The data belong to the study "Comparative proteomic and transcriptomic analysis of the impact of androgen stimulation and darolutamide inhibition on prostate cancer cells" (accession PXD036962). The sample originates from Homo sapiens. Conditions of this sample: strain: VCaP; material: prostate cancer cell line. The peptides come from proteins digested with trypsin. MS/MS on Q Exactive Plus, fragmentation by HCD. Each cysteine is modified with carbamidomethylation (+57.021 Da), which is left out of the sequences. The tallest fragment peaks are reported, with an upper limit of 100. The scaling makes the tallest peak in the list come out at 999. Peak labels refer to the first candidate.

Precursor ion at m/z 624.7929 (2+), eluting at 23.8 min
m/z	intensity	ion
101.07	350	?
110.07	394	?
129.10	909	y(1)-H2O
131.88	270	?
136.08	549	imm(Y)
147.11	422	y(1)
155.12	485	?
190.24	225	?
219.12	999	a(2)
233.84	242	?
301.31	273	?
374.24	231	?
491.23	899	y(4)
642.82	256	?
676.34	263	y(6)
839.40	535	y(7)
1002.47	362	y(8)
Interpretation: M[Oxidation]VYYGKPSCK
Est. probability: 99%
Modifications: oxidation on M1
Mass error: +2.7 ppm
Bond coverage: 5 of 9
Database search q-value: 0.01
Taxon: Homo sapiens
Neutral mass: 1247.571 Da